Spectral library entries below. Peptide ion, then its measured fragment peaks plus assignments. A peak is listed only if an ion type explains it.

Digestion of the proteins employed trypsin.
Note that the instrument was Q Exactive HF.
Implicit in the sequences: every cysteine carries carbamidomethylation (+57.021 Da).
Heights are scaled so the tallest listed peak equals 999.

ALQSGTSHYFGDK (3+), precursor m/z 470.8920
  101.071	163 Imm-Q
  110.071	396 Imm-H
  120.081	999 Imm-F
  129.102	564 y1-H2O
  130.086	205 y1-NH3
  131.081	137 int(GT-CO)
  136.076	816 Imm-Y
  147.112	348 y1
  157.133	363 a2
  159.076	90 int(GT)
  185.128	118 b2
  225.097	48 int(SH)
  262.141	37 y2
  319.160	42 y3
  466.230	116 y4
  549.748	40 y10(2+)
  604.771	51 y11-H2O(2+)
  629.293	91 y5
  766.352	43 y6
Match probability: 0.99

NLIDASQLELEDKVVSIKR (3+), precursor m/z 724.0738
  175.119	205 y1
  200.139	999 a2
  228.134	374 b2
  300.155	307 int(IDA)
  341.219	141 b3
  503.331	140 y4
  602.393	106 y5
  701.463	76 y6
  822.468	191 y14(2+)
  829.566	186 y7
  857.988	245 y15(2+)
  915.502	583 y16(2+)
  963.524	79 y17-NH3(2+)
  972.045	542 y17(2+)
  1073.632	157 y9
  1186.715	153 y10
  1315.765	169 y11
  1428.823	121 y12
Match probability: 0.99